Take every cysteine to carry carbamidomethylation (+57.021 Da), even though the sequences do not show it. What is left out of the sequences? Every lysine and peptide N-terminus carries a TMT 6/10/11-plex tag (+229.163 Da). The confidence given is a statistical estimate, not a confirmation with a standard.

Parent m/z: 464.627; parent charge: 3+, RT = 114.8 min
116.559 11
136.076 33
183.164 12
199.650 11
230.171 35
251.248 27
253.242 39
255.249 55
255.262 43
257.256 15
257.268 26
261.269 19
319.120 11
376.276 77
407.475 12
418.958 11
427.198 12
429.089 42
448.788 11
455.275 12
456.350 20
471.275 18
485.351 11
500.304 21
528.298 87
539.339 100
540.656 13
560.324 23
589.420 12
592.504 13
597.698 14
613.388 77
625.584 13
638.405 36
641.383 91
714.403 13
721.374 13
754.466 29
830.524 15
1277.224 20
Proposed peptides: {"GPSGLLVYK": "99%"}
PTMs: only the fixed ones
Calculated monoisotopic mass: 1390.8590 Da
Intensity explained: 52%
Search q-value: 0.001
Source protein: NADH-cytochrome b5 reductase (A0A3Q2D5K5)
Organism: Cyprinodon variegatus
Precursor neutral mass: 1390.859 Da
Order not shown by the fragments: G1-S3
Explained peaks: 136.08 immonium Y | 230.17 tag ion | 376.28 y1 | 471.28 b3 | 500.30 a4 | 528.30 b4 | 539.34 y2 | 613.39 a5 | 638.41 y3 | 641.38 b5 | 754.47 b6

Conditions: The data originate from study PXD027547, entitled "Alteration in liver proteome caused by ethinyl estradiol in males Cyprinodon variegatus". Sample species: Cyprinodon variegatus. Experimental condition: run type: fraction series; material: liver; sex: male; TMT mix: 5 ethinyl estradiol 100 ng/L pools and 5 solvent control (DMSO) pools; time: 7 days exposure. Protein cleavage by trypsin. Instrument for these spectra: LTQ Orbitrap Elite.